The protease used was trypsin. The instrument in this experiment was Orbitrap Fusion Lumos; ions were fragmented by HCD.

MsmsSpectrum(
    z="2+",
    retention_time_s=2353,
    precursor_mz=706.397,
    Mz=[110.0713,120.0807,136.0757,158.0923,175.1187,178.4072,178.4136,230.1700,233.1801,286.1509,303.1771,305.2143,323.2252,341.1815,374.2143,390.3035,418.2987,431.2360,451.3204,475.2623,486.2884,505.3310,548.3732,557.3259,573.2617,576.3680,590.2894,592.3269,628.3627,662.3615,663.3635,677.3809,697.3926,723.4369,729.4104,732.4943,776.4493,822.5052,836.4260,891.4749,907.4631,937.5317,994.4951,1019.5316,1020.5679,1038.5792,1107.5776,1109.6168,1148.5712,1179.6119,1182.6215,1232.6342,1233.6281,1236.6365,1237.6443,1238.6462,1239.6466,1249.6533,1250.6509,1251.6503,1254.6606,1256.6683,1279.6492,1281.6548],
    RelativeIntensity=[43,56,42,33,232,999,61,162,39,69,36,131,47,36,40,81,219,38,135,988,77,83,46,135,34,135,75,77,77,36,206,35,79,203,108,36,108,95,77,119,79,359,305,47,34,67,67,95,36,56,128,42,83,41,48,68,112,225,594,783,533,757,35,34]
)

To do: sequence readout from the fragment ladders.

From precursor m/z 706.397 and charge 2+, the neutral mass comes to 1410.779 Da.

y ions: C-terminus first, starting mass water plus a proton (19.018):
y1 175.1187: +156.1009 = R
y2 303.1771: +128.0584 = Q
y3 374.2143: +71.0372 = A
y4 475.2623: +101.0480 = T
y5 590.2894: +115.0271 = D
y7 836.4260: +246.1366 = possibly F + V
y8 907.4631: +71.0371 = A
y9 994.4951: +87.0320 = S
Whole peptide (MH+) minus the last y ion: 417.29 = L/I with the terminal +304.21

b ladder, starting at 1.007 for a proton, read from the N-terminus:
b1 418.2987: +417.2914 = L/I with the terminal +304.21
b2 505.3310: +87.0323 = S
b3 576.3680: +71.0370 = A
b4 723.4369: +147.0689 = F
b5 822.5052: +99.0683 = V
b6 937.5317: +115.0265 = D
b7 1038.5792: +101.0475 = T
b8 1109.6168: +71.0376 = A
From the last b ion to the whole peptide (MH+, less water): 284.16 = possibly Q + R

The matched sequence, [TMTpro]-LSAFVDTAQR, has a theoretical mass of 1410.779 Da. Note that the steps do not separate L from I.

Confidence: 99%
Peak annotations:
F immonium	120.08
y1-NH3	158.09
y1	175.12
y2-NH3	286.15
y2	303.18
cleaved tag	305.21
y3	374.21
a1	390.30
b1	418.30
y4	475.26
b2	505.33
a3	548.37
y5-NH3	573.26
b3	576.37
y5	590.29
precursor-H2O²⁺	697.39
b4	723.44
b5	822.51
y7	836.43
y8	907.46
b6	937.53
y9	994.50
b7-H2O	1020.57
b7	1038.58
b8	1109.62